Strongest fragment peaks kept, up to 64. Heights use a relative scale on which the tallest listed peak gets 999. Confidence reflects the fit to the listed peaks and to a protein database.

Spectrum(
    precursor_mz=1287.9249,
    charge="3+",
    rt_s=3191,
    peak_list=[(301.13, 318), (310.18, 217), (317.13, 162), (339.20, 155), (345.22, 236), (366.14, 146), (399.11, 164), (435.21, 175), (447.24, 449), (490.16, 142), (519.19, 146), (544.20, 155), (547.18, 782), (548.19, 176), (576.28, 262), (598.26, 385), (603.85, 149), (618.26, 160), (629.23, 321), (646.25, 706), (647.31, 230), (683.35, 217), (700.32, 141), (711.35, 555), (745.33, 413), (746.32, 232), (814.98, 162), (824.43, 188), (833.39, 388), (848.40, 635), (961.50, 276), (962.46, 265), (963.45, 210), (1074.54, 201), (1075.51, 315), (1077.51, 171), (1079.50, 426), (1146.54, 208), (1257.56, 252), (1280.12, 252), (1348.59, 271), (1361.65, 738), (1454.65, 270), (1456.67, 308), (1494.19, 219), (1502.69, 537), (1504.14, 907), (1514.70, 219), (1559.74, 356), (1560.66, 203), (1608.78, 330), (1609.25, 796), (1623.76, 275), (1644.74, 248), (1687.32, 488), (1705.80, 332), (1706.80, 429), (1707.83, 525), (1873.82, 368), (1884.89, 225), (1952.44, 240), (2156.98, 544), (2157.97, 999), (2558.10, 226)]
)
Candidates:
1. DDMQGVVLPAHYEIHPWSYFDSQALEWAEHYK [99%]
Mods: none
Elemental formula: C179H245N43O52S
Bond coverage: 16 of 31
From protein: Larval serum protein 2 (Lsp2, Q24388)
Protein positions: 152-183
Order not fixed by the main ion series: D1-Q4, P9-H15, P16-W17, S18-Y19, F20-D21, S22-Q23, L25-E26, Y31-K32
Annotated peaks:
2157.97  y17 isotope
547.18  b5
1361.65  y11
646.25  b6
711.35  PAHYEI internal
2156.98  y17
1502.69  y24(2+)
447.24  y3
1706.80  b15 isotope
745.33  b7
833.39  y6
598.26  PAHYE internal
1873.82  y15
1705.80  b15
1608.78  y26(2+)
629.23  b6-NH3
1075.51  y8
1623.76  y13
576.28  y4
647.31  y5
1494.19  y24-NH3(2+)
310.18  y2
1146.54  y9
317.13  MQG internal
618.26  a6
490.16  b4

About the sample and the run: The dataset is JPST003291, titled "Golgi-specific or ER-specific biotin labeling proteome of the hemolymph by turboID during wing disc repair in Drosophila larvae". The sample analysed here came from Drosophila melanogaster. Proteolytic enzyme: trypsin. The fragmentation method was HCD, and the measurements were made on Q Exactive.